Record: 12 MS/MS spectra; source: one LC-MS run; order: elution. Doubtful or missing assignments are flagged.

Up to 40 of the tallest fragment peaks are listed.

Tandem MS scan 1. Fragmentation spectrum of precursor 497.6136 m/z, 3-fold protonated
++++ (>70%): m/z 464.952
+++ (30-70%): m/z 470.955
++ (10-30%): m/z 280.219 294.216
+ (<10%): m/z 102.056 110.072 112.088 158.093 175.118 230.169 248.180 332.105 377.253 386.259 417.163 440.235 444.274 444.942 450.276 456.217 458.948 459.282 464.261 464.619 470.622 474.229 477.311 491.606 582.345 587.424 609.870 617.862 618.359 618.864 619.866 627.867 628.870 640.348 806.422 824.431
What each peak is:
mz,ion
175.118,y1 +R
440.235,y4 +HGA
640.348,y6 +VT
587.424,b1 +(tmt)-K(tmt)
294.216,b1^2
158.093,y1-17
806.422,y8-98
377.253,b3-98^2
477.311,b5-98^2
609.870,b8-98^2
464.952,p-98^3
491.606,p-18^3
110.072,Imm-H
112.088,Imm-R-17
230.169,whole tag
What it could be:
1. (tmt)-K(tmt)PS(ph)VTHGAR: strong, 95%
Formula: C56[13C]8H110N17[15N]2O19P; From protein: Mannosyl-oligosaccharide 1,2-alpha-mannosidase IA isoform X1 (LOC101882461, A0AC58HI94); Species: Danio rerio; Measured neutral mass: 1489.819 Da

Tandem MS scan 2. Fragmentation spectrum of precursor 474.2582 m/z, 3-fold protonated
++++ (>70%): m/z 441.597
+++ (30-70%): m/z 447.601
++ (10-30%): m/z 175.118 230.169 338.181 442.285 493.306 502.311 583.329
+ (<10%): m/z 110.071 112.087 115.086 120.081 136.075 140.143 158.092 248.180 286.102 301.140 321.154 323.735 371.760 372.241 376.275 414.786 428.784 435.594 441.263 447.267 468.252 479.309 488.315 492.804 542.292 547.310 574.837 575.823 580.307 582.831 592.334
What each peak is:
mz,ion
175.118,y1 +R
338.181,y2 +Y
580.307,y4 +LE
542.292,b5^2
158.092,y1-17
321.154,y2-17
372.241,b3-98^2
428.784,b4-98^2
493.306,b5-98^2
574.837,b6-98^2
441.597,p-98^3
468.252,p-18^3
112.087,Imm-R-17
136.075,Imm-Y
230.169,whole tag
What it could be:
1. (tmt)-S(ph)K(tmt)SLEYR: weak, 50%
2. (tmt)-SK(tmt)S(ph)LEYR: weak, 45%
Localization is not certain.
From protein: Aldehyde dehydrogenase family 3 member A2b isoform X1 (aldh3a2b, A0AC58I8M7); Species: Danio rerio; Measured neutral mass: 1419.753 Da

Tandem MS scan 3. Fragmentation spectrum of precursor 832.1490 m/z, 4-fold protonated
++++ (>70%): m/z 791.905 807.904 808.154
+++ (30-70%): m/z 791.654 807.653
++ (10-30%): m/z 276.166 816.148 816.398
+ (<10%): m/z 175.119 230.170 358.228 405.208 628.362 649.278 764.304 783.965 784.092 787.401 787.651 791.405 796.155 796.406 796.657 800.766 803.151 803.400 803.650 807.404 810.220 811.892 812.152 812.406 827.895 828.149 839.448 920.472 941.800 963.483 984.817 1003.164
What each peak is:
mz,ion
175.119,y1 +R
276.166,y2 +T
405.208,y3 +E
649.278,y5 +ED
764.304,y6 +D
358.228,b1 +(tmt)-Q
807.653,p-98^4
816.148,p-64^4
827.895,p-17^4
230.170,whole tag
807.904,p-98^4 isotope
808.154,p-98^4 2nd isotope
816.398,p-64^4 isotope
828.149,p-17^4 isotope
What it could be:
1. (tmt)-QIAQSK(tmt)EEM(ox)SIARPHVS(ph)DDEDETR: weak, 45%
2. (tmt)-QIAQS(ph)K(tmt)EEM(ox)SIARPHVSDDEDETR: very weak, 20%
3. (tmt)-QIAQSK(tmt)EEM(ox)S(ph)IARPHVSDDEDETR: very weak, 20%
Localization is not certain.
From protein: Si:dkey-67c22.2 (sona, A0A8N7UZ56); Species: Danio rerio; Measured neutral mass: 3324.567 Da

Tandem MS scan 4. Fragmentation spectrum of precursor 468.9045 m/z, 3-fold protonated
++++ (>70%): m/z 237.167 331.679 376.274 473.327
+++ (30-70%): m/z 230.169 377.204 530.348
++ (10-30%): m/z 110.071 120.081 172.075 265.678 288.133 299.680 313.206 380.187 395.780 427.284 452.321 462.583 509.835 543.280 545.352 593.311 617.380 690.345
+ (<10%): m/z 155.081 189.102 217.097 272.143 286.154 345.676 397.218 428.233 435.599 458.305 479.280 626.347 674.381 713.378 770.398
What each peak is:
mz,ion
376.274,y1 +K(tmt)
473.327,y2 +P
237.167,y2^2
530.348,y3 +G
265.678,y3^2
617.380,y4 +S
377.204,b1 +(tmt)-M(ox)
543.280,b3-98
690.345,b4-98
155.081,int(GP)
120.081,Imm-F
230.169,whole tag
What it could be:
1. (tmt)-M(ox)PS(ph)FSGPK(tmt): very strong, 99%
Formula: C54[13C]8H100N11[15N]2O19PS; From protein: AHNAK nucleoprotein (ahnak, F1QZ50); Species: Danio rerio; Measured neutral mass: 1403.692 Da

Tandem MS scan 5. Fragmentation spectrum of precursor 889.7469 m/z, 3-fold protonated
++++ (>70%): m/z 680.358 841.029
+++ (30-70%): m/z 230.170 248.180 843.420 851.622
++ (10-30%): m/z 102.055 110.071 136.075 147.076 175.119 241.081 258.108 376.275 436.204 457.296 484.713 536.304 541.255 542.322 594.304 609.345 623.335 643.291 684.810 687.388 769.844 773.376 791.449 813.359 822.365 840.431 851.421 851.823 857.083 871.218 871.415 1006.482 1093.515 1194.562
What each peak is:
mz,ion
376.275,y1 +K(tmt)
536.304,y2 +C(cam)
623.335,y3 +S
680.358,y4 +G
843.420,y5 +Y
1006.482,y6 +Y
1093.515,y7 +S
1194.562,y8 +T
643.291,b9^2
542.322,b3-18
484.713,b6-18^2
541.255,b7-18^2
594.304,b9-98^2
684.810,b10-18^2
822.365,b13-18^2
857.083,p-98^3
102.055,Imm-E
136.075,Imm-Y
230.170,whole tag
What it could be:
1. (tmt)-RSSC(cam)VS(ph)LGETSTSYYGSC(cam)K(tmt): weak, 55%
2. (tmt)-RSS(ph)C(cam)VSLGETSTSYYGSC(cam)K(tmt): very weak, 25%
3. (tmt)-RS(ph)SC(cam)VSLGETSTSYYGSC(cam)K(tmt): very weak, 20%
Localization is not certain.
From protein: cGMP-inhibited 3',5'-cyclic phosphodiesterase 3B isoform X1 (pde3b, A0AA70QNB0); Species: Danio rerio; Measured neutral mass: 2666.219 Da

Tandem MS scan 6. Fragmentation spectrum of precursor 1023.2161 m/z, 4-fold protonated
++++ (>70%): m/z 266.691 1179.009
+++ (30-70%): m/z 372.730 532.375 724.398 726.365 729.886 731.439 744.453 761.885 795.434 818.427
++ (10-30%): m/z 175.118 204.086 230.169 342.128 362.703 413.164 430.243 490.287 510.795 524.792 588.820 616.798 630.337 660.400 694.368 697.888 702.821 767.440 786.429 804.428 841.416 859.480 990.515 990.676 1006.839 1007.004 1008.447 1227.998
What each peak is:
mz,ion
175.118,y1 +R
532.375,y2 +K(tmt)
266.691,y2^2
744.453,y4 +PD
372.730,y4^2
859.480,y5 +D
430.243,y5^2
616.798,y8^2 +EED
702.821,y10^2 +GD
1227.998,y19^2
490.287,b2 +(tmt)-M(ox)L
724.398,b4 +PH
362.703,b4^2
795.434,b5 +A
524.792,b8^2 +PGV
588.820,b9^2 +Q
726.365,b11^2 +M(ox)Q
761.885,b12^2 +A
818.427,b13^2 +I
1008.447,y16-98^2
1179.009,y19-98^2
660.400,b4-64
731.439,b5-64
767.440,a5
342.128,int(PED)
413.164,int(PEDA)
230.169,whole tag
What it could be:
1. (tmt)-M(ox)LPHAPGVQM(ox)QAIPEDAVQEDS(ph)GDEEDDPDK(tmt)R: strong, 90%
Formula: C161[13C]8H268N43[15N]2O66PS2; From protein: Histone deacetylase 1 (hdac1, A0A2R8QIW0); Species: Danio rerio; Measured neutral mass: 4088.835 Da

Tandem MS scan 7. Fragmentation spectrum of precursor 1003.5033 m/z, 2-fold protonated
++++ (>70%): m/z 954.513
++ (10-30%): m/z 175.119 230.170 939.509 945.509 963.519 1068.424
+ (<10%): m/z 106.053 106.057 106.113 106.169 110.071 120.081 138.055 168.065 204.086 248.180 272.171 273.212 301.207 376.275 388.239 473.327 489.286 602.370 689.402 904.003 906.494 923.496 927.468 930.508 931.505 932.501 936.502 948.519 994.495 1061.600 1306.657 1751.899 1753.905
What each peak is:
mz,ion
175.119,y1 +R
301.207,b1 +(tmt)-A
388.239,b2 +S
489.286,b3 +T
602.370,b4 +I
689.402,b5 +S
948.519,b8 +GTT
1061.600,b9 +L
1306.657,y14-98
930.508,b8-18
273.212,a1
954.513,p-98^2
994.495,p-18^2
230.170,whole tag
What it could be:
1. (tmt)-ASTISGTTLTS(ph)LGGTSSR: very weak, 25%
2. (tmt)-ASTISGTTLTSLGGTSS(ph)R: very weak, 25%
3. (tmt)-ASTISGTTLTSLGGTS(ph)SR: very weak, 20%
4. (tmt)-ASTISGTTLT(ph)SLGGTSSR: very weak, 10%
Localization is not certain.
Measured neutral mass: 2004.992 Da

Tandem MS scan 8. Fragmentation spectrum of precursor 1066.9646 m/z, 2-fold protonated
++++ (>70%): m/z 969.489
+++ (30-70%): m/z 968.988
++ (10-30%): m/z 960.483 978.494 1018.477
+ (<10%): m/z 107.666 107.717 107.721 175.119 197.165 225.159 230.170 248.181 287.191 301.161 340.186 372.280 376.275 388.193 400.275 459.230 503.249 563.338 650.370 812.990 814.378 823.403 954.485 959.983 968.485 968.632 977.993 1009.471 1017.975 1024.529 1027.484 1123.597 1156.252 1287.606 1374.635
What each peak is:
mz,ion
175.119,y1 +R
287.191,b1 +(tmt)-G
400.275,b2 +L
563.338,b3 +Y
650.370,b4 +S
1024.529,b7 +PYN
1123.597,b8 +V
301.161,y3-98
388.193,y4-98
459.230,y5-98
372.280,a2
1017.975,p-98^2
230.170,whole tag
1018.477,p-98^2 isotope
What it could be:
1. (tmt)-GLYSPYNVS(ph)GAASASGS(ph)R: weak, 45%
2. (tmt)-GLYSPYNVSGAAS(ph)ASGS(ph)R: very weak, 25%
3. (tmt)-GLYSPYNVS(ph)GAASAS(ph)GSR: very weak, 15%
4. (tmt)-GLYSPYNVSGAAS(ph)AS(ph)GSR: very weak, 5%
Localization is not certain.
From protein: Plectin isoform X1 (plecb, A0A8M9PDC8); Species: Danio rerio; Measured neutral mass: 2131.915 Da

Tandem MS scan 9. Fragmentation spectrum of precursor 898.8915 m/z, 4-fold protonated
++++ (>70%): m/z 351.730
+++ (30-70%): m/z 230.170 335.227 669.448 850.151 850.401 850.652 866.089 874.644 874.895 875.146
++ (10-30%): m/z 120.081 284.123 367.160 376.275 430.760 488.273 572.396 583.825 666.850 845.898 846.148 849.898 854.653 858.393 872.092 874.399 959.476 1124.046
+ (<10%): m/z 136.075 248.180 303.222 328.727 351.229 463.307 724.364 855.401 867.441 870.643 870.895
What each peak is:
mz,ion
376.275,y1 +K(tmt)
430.760,y5^2
488.273,y6^2 +D
666.850,y9^2 +ELD
724.364,y10^2 +D
874.895,b10^2
874.399,p-98^4
120.081,Imm-F
230.170,whole tag
874.644,p-98^4 isotope
What it could be:
1. (tmt)-K(tmt)NTFT(ph)DWSDDDS(ph)DDELDDRDVNK(tmt): very weak, 20%
2. (tmt)-K(tmt)NT(ph)FTDWSDDDS(ph)DDELDDRDVNK(tmt): very weak, 20%
3. (tmt)-K(tmt)NTFTDWS(ph)DDDS(ph)DDELDDRDVNK(tmt): very weak, 15%
4. (tmt)-K(tmt)NTFT(ph)DWS(ph)DDDSDDELDDRDVNK(tmt): very weak, 10%
Localization is not certain.
Measured neutral mass: 3591.537 Da

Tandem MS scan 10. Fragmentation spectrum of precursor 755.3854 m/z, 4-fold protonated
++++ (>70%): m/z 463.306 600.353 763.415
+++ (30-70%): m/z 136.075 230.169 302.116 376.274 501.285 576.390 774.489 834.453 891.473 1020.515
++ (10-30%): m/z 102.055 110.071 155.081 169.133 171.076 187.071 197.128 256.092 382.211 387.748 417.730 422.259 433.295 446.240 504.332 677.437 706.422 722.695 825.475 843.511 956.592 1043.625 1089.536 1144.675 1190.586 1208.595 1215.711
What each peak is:
mz,ion
376.274,y1 +K(tmt)
463.306,y2 +S
576.390,y3 +L
677.437,y4 +T
774.489,y5 +P
387.748,y5^2
501.285,b3 +(tmt)-EAA
600.353,b4 +V
763.415,b5 +Y
834.453,b6 +A
891.473,b7 +G
1020.515,b8 +E
1208.595,b10 +ST
843.511,y6-98
422.259,y6-98^2
956.592,y7-98
1043.625,y8-98
1144.675,y9-98
1215.711,y10-98
706.422,y12-98^2
1089.536,b9-18
1190.586,b10-18
155.081,int(PG)
169.133,int(PV-28)
187.071,int(GE)
197.128,int(PV)
302.116,int(PGM(ox))
102.055,Imm-E
136.075,Imm-Y
230.169,whole tag
What it could be:
1. (tmt)-EAAVYAGESTPGM(ox)PVATSIS(ph)PTLSK(tmt): very strong, 99%
Formula: C123[13C]8H215N28[15N]2O46PS; From protein: Protein PRRC2C (prrc2c, A0ACD6B7S9); Species: Danio rerio; Measured neutral mass: 3017.512 Da

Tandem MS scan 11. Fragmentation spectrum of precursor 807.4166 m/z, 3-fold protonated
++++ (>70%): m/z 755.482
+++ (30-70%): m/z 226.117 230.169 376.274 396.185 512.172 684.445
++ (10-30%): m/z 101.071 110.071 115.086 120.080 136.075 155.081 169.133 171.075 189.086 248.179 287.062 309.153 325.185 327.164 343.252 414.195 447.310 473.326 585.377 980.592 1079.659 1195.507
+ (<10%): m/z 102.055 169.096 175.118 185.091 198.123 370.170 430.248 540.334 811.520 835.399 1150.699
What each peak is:
mz,ion
287.062,y2 +T(ph)S
512.172,y5 +PGA
343.252,b1 +(tmt)-I
585.377,b3 +IE
684.445,b4 +V
755.482,b5 +A
980.592,b7 +PQ
1079.659,b8 +V
1150.699,b9 +A
189.086,y2-98
414.195,y5-98
226.117,int(PGA)
325.185,int(PQV)
327.164,int(TPGA)
101.071,Imm-Q
102.055,Imm-E
230.169,whole tag
What it could be:
1. (tmt)-IIEVAPQVATQNVNTTPGAT(ph)S: moderate, 80%
2. (tmt)-IIEVAPQVATQNVNTTPGATS(ph): very weak, 10%
Localization is not certain.
From protein: Selenide, water dikinase 1 (sephs1, Q7ZW38); Species: Danio rerio; Measured neutral mass: 2419.228 Da

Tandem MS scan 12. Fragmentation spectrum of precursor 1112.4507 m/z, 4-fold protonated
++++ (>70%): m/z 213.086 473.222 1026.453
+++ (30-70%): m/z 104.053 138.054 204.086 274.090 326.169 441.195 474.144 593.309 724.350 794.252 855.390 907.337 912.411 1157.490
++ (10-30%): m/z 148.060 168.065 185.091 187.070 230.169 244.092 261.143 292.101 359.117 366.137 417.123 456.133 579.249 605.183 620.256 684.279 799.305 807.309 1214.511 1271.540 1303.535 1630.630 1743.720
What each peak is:
mz,ion
148.060,y1 +E
261.143,y2 +L
473.222,y4 +PD
620.256,y5 +M(ox)
593.309,b3 +(tmt)-FSE
724.350,b4 +M
855.390,b5 +M
912.411,b6 +G
1026.453,b7 +N
1157.490,b8 +M
1214.511,b9 +G
1271.540,b10 +G
1630.630,b13 +EDD
1743.720,b14 +L
1303.535,y22-98^2
185.091,int(PD-28)
187.070,int(GE)
213.086,int(PD)
244.092,int(GGE)
326.169,int(DLP)
359.117,int(GGED)
417.123,int(GEDD)
441.195,int(DDLP)
104.053,Imm-M
230.169,whole tag
What it could be:
1. (tmt)-FSEMMGNMGGEDDLPDLDGADDESADS(ph)DDEK(tmt)M(ox)PDLE: weak, 50%
2. (tmt)-FSEMMGNMGGEDDLPDLDGADDES(ph)ADSDDEK(tmt)M(ox)PDLE: weak, 40%
Localization is not certain.
From protein: Prostaglandin E synthase 3 (ptges3b, Q6IQI3); Species: Danio rerio; Measured neutral mass: 4445.774 Da

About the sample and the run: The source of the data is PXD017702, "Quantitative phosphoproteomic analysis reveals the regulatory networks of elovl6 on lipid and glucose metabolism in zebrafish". The material is from Danio rerio. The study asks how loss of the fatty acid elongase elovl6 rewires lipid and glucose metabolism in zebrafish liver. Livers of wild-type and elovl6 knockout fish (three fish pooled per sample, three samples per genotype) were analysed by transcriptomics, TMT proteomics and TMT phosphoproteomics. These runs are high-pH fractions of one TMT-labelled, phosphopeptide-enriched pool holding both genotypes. Enzyme: trypsin. Spectra from Q Exactive Plus, fragmentation method HCD.